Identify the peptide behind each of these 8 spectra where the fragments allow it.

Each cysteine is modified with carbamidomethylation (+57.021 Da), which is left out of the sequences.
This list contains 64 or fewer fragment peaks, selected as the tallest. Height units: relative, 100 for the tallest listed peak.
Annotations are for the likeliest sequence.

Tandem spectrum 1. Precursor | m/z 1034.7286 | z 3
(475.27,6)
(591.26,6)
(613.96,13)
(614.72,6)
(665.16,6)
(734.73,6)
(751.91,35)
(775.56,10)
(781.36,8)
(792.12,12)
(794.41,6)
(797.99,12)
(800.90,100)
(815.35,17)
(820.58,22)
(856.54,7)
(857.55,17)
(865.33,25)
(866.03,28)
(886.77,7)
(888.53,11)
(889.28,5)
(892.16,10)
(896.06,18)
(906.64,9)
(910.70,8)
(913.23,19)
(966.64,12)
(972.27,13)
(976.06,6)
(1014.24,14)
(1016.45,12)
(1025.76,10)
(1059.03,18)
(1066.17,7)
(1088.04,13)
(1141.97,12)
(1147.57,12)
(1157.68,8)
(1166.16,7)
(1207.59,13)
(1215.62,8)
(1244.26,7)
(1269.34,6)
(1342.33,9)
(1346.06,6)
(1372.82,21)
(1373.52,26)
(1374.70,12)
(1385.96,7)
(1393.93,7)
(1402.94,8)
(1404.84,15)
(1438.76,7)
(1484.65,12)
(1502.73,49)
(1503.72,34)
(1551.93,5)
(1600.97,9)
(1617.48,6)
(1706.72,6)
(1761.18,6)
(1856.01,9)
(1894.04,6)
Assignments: y7+ (820.58) | y8++ (475.27) | y10+ (1207.59) | y17++ (1059.03) | y19++ (1166.16) | y24++ (1438.76) | b12+ (1373.52) | b13+ (1502.73) | b19++ (1141.97) | b9-H3PO4+ (888.53) | b13-H3PO4+ (1404.84) | b13-H2O+ (1484.65) | b24-H3PO4++ (1372.82) | y14++ or b15++ (865.33)
Possible sequences:
#1 ILGYTGS(ph)DVEEEEPES(ph)EEETEEEANK, low, 40%
#2 ILGYT(ph)GSDVEEEEPES(ph)EEETEEEANK, low, 40%
#3 ILGY(ph)TGSDVEEEEPES(ph)EEETEEEANK, very low, 5%
#4 anything else, very low, 15%
The doubt is over which residue is modified.

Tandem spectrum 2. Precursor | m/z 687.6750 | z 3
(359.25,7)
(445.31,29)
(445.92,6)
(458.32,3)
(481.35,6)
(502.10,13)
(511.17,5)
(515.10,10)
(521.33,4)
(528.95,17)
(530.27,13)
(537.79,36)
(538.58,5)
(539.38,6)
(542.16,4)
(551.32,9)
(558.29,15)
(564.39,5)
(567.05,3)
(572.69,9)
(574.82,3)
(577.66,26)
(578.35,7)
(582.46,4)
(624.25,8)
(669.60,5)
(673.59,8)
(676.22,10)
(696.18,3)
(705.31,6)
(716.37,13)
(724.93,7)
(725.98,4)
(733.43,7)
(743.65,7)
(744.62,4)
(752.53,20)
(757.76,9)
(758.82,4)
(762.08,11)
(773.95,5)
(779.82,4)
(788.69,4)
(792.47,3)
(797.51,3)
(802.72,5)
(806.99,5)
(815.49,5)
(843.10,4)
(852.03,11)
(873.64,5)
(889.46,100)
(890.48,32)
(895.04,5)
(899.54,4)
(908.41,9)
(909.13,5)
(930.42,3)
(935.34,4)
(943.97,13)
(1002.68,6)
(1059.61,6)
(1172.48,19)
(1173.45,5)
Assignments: y3+ (359.25) | y4+ (458.32) | y7+ (716.37) | y8+ (815.49) | y12++ (564.39) | y17++ (762.08) | b15++ (673.59) | b17++ (773.95) | b19++ (852.03) | b20++ (908.41) | b21++ (943.97) | y20-H3PO4++ (889.46) | b14-H3PO4++ (574.82) | b21-H3PO4++ (895.04) | y5+ or b11-H2O++ (515.10)
Possible sequences:
#1 SVS(ph)NAGGPPSLAGAVNSGVLAR, low, 55%
#2 S(ph)VSNAGGPPSLAGAVNSGVLAR, low, 40%
The doubt is over which residue is modified.

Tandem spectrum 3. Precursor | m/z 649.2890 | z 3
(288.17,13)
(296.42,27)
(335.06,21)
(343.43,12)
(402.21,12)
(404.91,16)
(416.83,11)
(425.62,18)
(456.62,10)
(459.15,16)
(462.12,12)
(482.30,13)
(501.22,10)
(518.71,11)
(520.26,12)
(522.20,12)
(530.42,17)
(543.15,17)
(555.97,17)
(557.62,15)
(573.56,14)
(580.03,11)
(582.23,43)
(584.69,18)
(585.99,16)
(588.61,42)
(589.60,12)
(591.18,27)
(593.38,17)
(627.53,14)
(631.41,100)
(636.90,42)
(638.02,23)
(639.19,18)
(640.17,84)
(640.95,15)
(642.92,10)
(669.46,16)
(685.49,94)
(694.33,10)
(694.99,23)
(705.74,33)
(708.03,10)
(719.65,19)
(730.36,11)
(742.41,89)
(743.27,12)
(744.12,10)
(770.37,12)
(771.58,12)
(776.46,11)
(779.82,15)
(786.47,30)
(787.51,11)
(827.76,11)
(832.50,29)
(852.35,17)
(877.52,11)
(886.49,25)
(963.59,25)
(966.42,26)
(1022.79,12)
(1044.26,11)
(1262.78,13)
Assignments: y2+ (288.17) | y3+ (402.21) | y4+ (501.22) | y5+ (588.61) | y6+ (685.49) | y6++ (343.43) | y7+ (742.41) | y10++ (530.42) | y15++ (694.99) | y16++ (730.36) | b14++ (631.41) | b19++ (886.49) | b14-H3PO4++ (582.23) | y5+ isotope (589.60)
Possible sequences:
#1 ATS(ph)M(ox)AGGAGSM(ox)GLGPSVNLR, low, 55%
#2 AT(ph)SM(ox)AGGAGSM(ox)GLGPSVNLR, low, 40%
The doubt is over which residue is modified.

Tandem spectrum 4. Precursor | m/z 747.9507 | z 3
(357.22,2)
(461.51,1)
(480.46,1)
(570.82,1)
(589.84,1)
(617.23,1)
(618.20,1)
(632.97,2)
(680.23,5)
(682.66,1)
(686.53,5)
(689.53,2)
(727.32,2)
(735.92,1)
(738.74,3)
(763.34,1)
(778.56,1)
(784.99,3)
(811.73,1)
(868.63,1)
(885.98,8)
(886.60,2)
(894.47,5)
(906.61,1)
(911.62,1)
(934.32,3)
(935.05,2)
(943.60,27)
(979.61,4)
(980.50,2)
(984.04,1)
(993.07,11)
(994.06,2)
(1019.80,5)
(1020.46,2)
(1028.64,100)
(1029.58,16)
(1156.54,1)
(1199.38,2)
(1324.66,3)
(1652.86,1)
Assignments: y15++ (885.98) | y16++ (943.60) | y17++ (993.07) | y18++ (1028.64) | b4+ (357.22) | y16-H3PO4++ (894.47) | y16-H2O++ (934.32) | y18-H3PO4++ (979.61) | y19-H3PO4+++ (686.53) | b14-H3PO4++ (727.32) | b15-H3PO4++ (784.99)
Possible sequences:
#1 SVAVDS(ph)DEDM(ox)FGDSDDEGKK, medium, 65%
#2 SVAVDSDEDM(ox)FGDS(ph)DDEGKK, very low, 25%
The doubt is over which residue is modified.

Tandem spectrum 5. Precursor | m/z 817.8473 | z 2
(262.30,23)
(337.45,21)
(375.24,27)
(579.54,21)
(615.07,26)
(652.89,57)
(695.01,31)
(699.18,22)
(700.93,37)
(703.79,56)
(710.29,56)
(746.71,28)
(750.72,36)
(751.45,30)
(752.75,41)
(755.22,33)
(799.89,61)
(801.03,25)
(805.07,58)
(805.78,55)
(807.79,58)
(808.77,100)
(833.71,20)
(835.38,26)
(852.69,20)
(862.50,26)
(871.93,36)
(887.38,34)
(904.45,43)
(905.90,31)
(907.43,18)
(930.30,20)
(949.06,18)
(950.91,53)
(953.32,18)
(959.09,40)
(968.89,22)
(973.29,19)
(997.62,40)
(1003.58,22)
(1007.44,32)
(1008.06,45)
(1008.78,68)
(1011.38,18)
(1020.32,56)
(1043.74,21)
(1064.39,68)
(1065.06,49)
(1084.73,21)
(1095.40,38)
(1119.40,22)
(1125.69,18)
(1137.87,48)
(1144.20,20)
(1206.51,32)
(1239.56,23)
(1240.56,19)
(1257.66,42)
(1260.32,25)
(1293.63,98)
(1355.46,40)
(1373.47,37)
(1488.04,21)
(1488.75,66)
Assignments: y2+ (262.30) | y3+ (375.24) | y8+ (1020.32) | y9+ (1119.40) | y10+ (1206.51) | y11+ (1293.63) | y12++ (703.79) | b11+ (1260.32) | b12+ (1373.47) | b13+ (1488.75) | y7-H2O+ (835.38) | prec-H2O++ (808.77)
Possible sequences:
#1 DLLSSVS(ph)SM(ox)EDLDK, medium, 65%
#2 DLLSSVSS(ph)M(ox)EDLDK, very low, 35%
The doubt is over which residue is modified.

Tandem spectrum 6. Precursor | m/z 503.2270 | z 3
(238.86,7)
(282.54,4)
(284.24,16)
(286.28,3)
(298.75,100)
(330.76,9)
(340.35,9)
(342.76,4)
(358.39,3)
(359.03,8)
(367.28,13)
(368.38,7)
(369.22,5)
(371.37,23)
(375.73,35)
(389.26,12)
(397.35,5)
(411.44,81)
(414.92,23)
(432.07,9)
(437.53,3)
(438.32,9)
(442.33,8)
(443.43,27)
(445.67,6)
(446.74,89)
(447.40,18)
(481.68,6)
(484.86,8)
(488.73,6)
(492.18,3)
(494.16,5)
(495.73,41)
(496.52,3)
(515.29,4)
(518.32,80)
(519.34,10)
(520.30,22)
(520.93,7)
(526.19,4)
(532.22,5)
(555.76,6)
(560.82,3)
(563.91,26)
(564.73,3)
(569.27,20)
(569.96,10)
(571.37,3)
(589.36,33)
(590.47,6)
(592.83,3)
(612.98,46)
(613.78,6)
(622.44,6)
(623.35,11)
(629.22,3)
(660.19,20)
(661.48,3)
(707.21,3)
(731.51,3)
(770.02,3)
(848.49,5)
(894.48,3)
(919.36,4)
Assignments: y3+ (284.24) | y4+ (371.37) | y5+ (518.32) | y6+ (589.36) | y7++ (330.76) | y8+ (731.51) | y10++ (443.43) | b4+ (438.32) | b6+ (623.35) | b8++ (389.26) | b9+ (848.49) | b11++ (495.73) | b12++ (569.27) | b13++ (612.98) | y6-H2O+ (571.37) | b5-H3PO4+ (397.35) | b7-H3PO4+ (622.44) | b9-H3PO4++ (375.73) | b10-H3PO4++ (411.44) | b11-H3PO4++ (446.74) | b12-H3PO4++ (520.30) | b13-H3PO4++ (563.91) | b8-H3PO4++ or b4-H3PO4+ (340.35) | y5+ isotope (519.34) | y6+ isotope (590.47)
Possible sequences:
#1 KAAS(ph)GQPGAAAFSGAH, high, 99%
Mods: phosphorylation on S4
Intensity explained: 65%
Order not fixed by the main ion series: K1-S4, G5-Q6, P7-G8, G14-H16

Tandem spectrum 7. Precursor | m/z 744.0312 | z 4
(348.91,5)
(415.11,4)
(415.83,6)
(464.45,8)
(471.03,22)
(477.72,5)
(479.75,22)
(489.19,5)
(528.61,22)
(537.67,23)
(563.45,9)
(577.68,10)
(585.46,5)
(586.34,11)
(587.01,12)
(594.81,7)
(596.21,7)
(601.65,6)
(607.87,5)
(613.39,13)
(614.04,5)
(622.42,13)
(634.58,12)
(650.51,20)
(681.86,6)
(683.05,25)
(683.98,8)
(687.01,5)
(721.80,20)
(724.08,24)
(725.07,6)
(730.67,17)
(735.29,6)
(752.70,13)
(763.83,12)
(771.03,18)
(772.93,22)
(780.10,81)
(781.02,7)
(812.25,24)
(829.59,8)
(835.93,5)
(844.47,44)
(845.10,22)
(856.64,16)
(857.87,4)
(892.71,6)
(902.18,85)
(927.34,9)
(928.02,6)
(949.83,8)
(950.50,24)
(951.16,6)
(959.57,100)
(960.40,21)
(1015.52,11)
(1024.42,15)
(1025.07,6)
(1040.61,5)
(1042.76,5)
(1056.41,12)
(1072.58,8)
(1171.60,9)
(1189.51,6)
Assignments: y10++ (622.42) | y11++ (687.01) | y13++ (780.10) | y14++ (844.47) | y14+++ (563.45) | y15++ (902.18) | y16++ (959.57) | b6+ (812.25) | b7+ (927.34) | b8+ (1056.41) | b8++ (528.61) | b9++ (586.34) | b12++ (772.93) | y13-H2O++ (771.03) | y16-H2O++ (950.50) | b7-H3PO4++ (415.11) | b8-H3PO4++ (479.75) | b10-H3PO4++ (594.81) | b12-H3PO4++ (724.08) | b12-H2O++ (763.83) | b5+ or y17+++ (683.05) | y7+ or b14-H2O++ (856.64)
Possible sequences:
#1 KEES(ph)EEDEDDEEGEEEEPEEEKPK, fairly high, 90%
Mods: phosphorylation on S4
Intensity explained: 59%
Order not fixed by the main ion series: K1-E6, E15-K24

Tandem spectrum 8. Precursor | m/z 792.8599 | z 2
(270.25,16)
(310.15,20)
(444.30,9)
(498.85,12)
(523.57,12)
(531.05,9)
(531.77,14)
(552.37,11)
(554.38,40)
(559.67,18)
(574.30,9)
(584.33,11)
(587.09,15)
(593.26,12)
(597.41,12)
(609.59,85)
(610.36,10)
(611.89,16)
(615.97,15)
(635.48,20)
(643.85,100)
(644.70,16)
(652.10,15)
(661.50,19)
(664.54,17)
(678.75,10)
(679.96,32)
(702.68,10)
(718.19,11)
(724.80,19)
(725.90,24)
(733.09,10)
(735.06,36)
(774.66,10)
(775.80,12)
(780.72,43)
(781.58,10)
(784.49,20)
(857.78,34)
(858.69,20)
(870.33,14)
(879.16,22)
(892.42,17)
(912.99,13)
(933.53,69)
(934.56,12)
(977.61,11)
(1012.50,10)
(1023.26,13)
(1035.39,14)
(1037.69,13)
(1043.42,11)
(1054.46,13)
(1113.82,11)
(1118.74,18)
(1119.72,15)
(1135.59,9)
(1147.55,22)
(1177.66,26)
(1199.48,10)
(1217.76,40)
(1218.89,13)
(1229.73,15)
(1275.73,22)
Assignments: y2+ (310.15) | y4+ (552.37) | y7+ (933.53) | y9+ (1118.74) | y10+ (1217.76) | y10++ (609.59) | b11+ (1275.73) | y11-H3PO4++ (643.85) | b3-H3PO4+ (270.25) | b6-H3PO4+ (554.38) | b6-NH3+ (635.48) | b11-H3PO4+ (1177.66) | y7+ isotope (934.56) | y9+ isotope (1119.72) | y10+ isotope (1218.89)
Possible sequences:
#1 SLS(ph)VGQPM(ox)HIEYK, fairly high, 90%
#2 S(ph)LSVGQPM(ox)HIEYK, very low, 5%
The doubt is over which residue is modified.
Mods: phosphorylation on S3 and oxidation on M8
Intensity explained: 40%
Order not fixed by the main ion series: S1-S3, G5-Q6, P7-H9, I10-E11, Y12-K13

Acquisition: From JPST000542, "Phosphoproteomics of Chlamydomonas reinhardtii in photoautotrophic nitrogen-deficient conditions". The study asks which phosphorylation events depend on the kinase TAR1 in Chlamydomonas reinhardtii under photoautotrophic nitrogen-deficient conditions with air containing 5% CO2. Wild type, the tar1-1 mutant and a third line (C1, probably a complemented line) were sampled at 0, 0.5 and 6 h, with four replicates each, for phosphoproteomics. Protein digestion was performed with trypsin. Spectra were acquired on LTQ Orbitrap. Low-resolution MS/MS; allow 0.5 m/z on fragment masses.